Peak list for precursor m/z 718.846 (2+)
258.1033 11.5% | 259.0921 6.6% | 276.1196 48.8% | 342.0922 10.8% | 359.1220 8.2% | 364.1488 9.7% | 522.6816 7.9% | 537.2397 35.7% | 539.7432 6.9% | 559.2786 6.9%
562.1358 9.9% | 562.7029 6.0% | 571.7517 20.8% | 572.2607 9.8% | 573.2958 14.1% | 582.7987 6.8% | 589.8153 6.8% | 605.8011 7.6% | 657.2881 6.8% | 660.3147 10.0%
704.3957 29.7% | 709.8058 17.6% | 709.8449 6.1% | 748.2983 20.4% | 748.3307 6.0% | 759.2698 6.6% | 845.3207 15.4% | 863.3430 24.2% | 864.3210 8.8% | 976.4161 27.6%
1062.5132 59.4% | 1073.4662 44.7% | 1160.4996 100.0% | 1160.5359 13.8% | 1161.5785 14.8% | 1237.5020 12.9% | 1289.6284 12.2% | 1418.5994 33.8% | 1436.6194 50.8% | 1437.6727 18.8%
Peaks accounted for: 276.1196 = y2 +QE; 704.3957 = b6; 1062.5132 = b9 +DQD; 1161.5785 = b10 +V; 1289.6284 = b11 +Q; 259.0921 = y2-NH3; 573.2958 = b5-H2O; 709.8449 = p-H2O²⁺; 359.1220 = DQD internal
Suggested sequence: KIYDALDQDVQE
Conf.: 85%
Other candidates: something unlisted, probability 15%
Mods: none; Chemical formula: C62H97N15O24; Calculated monoisotopic mass: 1435.6831 Da; Matched intensity: 26%; Cleavages seen: 4 of 11; Termini: one end was not made by the enzyme; Order taken from the database: K1-L6, D7-D9

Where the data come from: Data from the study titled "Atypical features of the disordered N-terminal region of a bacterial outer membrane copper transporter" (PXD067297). Species of origin: Caulobacter vibrioides NA1000. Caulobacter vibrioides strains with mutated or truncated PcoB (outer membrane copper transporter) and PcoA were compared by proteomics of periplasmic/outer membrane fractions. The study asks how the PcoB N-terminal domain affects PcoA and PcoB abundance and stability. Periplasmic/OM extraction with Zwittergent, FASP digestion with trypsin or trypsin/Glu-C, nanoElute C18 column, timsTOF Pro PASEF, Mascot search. Experimental condition: strain: NA1000; medium: PYE. Digestion of the proteins employed trypsin. Run on timsTOF Pro.